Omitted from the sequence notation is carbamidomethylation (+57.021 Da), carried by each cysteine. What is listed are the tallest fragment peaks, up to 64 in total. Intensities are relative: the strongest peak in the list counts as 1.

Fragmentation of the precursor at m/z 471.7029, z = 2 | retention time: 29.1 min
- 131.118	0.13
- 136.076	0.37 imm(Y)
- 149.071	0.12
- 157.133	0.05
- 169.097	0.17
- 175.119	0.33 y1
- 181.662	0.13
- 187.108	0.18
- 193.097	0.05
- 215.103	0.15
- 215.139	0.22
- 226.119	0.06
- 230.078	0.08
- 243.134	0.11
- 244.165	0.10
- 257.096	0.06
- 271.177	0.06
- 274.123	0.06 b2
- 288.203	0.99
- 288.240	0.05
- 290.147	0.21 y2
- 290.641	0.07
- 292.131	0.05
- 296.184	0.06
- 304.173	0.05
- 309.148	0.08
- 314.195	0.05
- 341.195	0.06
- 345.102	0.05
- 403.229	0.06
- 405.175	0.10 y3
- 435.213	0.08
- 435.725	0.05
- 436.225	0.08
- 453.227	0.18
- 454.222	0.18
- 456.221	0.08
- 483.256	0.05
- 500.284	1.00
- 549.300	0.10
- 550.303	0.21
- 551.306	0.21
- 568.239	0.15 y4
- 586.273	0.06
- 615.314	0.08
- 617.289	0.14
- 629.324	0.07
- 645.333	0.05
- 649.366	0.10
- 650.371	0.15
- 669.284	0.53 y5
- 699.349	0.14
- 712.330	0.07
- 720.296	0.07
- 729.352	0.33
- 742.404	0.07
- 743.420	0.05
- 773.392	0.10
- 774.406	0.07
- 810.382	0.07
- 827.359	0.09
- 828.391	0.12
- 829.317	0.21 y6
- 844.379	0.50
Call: LCTYDDR, probability 0.99
Modifications: only the fixed ones
Elemental formula: C38H59N11O15S
Theoretical neutral mass: 941.3913 Da
Error: -0.0 ppm
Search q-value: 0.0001
Organism: Mycobacterium tuberculosis
Neutral mass: 941.391 Da

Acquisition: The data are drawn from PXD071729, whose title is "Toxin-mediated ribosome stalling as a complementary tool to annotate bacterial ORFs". The specimen is from Mycobacterium tuberculosis H37Rv. Digestion: trypsin. The instrument in this experiment was Orbitrap Eclipse.